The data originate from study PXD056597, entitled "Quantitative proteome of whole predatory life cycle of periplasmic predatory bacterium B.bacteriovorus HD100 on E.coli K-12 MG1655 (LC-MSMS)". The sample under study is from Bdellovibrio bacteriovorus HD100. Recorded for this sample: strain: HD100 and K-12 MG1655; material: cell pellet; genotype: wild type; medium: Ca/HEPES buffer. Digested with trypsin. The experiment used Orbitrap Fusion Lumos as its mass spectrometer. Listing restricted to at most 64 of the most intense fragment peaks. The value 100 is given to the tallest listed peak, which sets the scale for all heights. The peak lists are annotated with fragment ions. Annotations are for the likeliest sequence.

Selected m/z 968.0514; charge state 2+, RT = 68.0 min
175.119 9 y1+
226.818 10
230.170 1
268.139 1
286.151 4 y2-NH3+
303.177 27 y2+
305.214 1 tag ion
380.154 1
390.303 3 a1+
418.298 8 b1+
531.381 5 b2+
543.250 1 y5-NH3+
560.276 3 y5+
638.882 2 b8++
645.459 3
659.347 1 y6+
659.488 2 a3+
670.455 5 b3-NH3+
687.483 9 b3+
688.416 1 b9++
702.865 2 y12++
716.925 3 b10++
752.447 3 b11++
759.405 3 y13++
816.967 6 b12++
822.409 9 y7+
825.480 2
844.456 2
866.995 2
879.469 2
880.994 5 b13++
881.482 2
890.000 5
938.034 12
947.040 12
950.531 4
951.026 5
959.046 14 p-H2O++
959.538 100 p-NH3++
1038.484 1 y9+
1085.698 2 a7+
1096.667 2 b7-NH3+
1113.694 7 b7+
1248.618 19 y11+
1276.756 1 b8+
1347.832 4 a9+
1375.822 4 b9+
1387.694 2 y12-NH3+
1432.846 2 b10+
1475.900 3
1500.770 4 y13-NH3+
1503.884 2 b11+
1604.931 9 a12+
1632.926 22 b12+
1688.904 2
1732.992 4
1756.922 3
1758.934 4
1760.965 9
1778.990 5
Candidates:
- [TMTpro]-IIRPLSEYVGAEQR: 99%
Modified residues: a TMTpro tag on the N-terminus | Molecular formula: C80[13C]7H144N22[15N]2O25 | Monoisotopic mass: 1934.0910 Da | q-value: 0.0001 | From protein: Citrate synthase (cit, Q6MK98) | Taxon: Bdellovibrio bacteriovorus | Observed mass: 1934.088 Da | Order not shown by the fragments: P4-L5, S6-E7